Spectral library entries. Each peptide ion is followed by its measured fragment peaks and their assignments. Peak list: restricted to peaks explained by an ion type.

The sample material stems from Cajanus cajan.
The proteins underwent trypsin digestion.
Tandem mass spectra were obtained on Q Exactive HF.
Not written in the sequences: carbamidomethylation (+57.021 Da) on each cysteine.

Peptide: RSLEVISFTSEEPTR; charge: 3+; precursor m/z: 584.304
158.093 6 y1-NH3
171.076 5 internal TS-H2O
175.119 23 y1
183.113 5 internal SL-H2O
189.087 5 internal TS
199.071 3 internal SE-H2O
201.123 6 internal SL
207.113 28 internal SF-CO
217.082 4 internal SE
235.108 4 internal SF
249.123 4 internal FT
276.167 3 y2
318.146 4 internal SFT-H2O
336.154 4 internal SFT
356.193 26 y3-NH3
357.224 5 b3
373.219 70 y3
384.224 6 b7-H2O++
393.228 4 b7++
458.271 12 a4
469.240 4 b4-NH3
484.251 5 y4-H2O
486.267 100 b4
502.262 46 y4
613.293 5 y5-H2O
631.305 48 y5
670.426 41 a6
698.419 56 b6
700.328 4 y6-H2O
718.337 94 y6
757.456 15 a7
767.442 85 b7-H2O
785.452 52 b7
801.370 14 y7-H2O
819.385 89 y7
904.525 44 a8
932.521 22 b8
948.442 12 y8-H2O
966.454 26 y8
1035.470 21 y9-H2O
1053.484 44 y9
Probability correct: 99%

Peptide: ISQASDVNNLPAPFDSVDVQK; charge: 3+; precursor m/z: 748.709
130.086 9 y1-NH3
147.113 13 y1
173.129 9 a2
201.123 38 b2
275.170 9 y2
360.156 27 internal PFD
374.238 10 y3
489.266 31 y4
517.761 41 y9++
528.245 7 internal PAPFD
602.278 8 b6
661.282 40 internal PFDSVD
675.364 42 y6
683.336 10 b7-H2O
701.351 9 b7
790.394 38 y7
815.394 12 b8
912.407 9 b9-NH3
929.433 31 b9
937.463 27 y8
1034.511 92 y9
1042.505 9 b10
1105.546 12 y10
1202.604 100 y11
Probability correct: 99%

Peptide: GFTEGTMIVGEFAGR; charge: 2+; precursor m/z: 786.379
158.092 6 y1-NH3
175.119 12 y1
177.103 40 a2
203.103 4 internal TE-CO
205.097 15 b2
213.087 10 internal TE-H2O
231.098 14 internal TE
232.141 9 y2
270.109 11 internal TEG-H2O
288.118 9 internal TEG
288.135 28 b3-H2O
303.177 9 y3
306.145 13 b3
417.177 5 b4-H2O
450.247 26 y4
575.246 4 b6-H2O
579.289 5 y5
636.312 81 y6
706.286 6 b7-H2O
735.379 100 y7
848.463 72 y8
979.504 72 y9
1080.550 36 y10
1119.562 14 y11-H2O
1137.572 86 y11
1248.615 11 y12-H2O
1266.615 24 y12
1367.662 10 y13
Probability correct: 99%